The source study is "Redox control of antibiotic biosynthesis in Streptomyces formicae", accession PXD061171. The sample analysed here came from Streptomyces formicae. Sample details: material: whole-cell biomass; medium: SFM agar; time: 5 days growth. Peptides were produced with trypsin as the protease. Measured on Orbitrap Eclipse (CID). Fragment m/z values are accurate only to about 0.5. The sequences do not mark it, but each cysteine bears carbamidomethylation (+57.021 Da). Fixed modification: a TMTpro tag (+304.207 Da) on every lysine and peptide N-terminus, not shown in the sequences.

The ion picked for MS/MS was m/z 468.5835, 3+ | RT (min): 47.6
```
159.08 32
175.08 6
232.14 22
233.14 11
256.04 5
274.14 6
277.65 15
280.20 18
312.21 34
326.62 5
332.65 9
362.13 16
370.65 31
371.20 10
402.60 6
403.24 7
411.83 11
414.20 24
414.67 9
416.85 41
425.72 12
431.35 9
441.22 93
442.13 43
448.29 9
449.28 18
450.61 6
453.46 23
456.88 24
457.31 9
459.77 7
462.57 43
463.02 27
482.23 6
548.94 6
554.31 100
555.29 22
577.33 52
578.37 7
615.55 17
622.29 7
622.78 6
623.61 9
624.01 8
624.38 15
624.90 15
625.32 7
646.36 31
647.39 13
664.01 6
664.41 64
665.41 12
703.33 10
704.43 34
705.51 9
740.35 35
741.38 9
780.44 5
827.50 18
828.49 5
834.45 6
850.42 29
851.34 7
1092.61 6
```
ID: GSQSWIEHR (confidence 0.99)
PTMs: only the fixed ones
Intensity explained: 66%
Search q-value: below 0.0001
Protein: Putative regulator PutR for proline utilization, GntR family (KY5_6923, A0A291QJQ0)
Residues: 182-190
Organism: Streptomyces formicae
Observed mass: 1402.729 Da
Stretches of unproven order: G1-S2
Assigned peaks:
159.08	immonium W
175.08	y1
277.65	y4(2+)
312.21	y2
332.65	b4(2+)
370.65	y5(2+)
414.20	y6(2+)
416.85	b5-H2O(2+)
425.72	b5(2+)
431.35	b2-H2O
441.22	y3
449.28	b2
462.57	prec-H2O(3+)
482.23	b6(2+)
554.31	y4
555.29	y4 M+1
577.33	b3
578.37	b3 M+1
615.55	b8(2+)
646.36	b4-H2O
647.39	b4-H2O M+1
664.41	b4
665.41	b4 M+1
740.35	y5
741.38	y5 M+1
827.50	y6
828.49	y6 M+1
850.42	b5
851.34	b5 M+1
1092.61	b7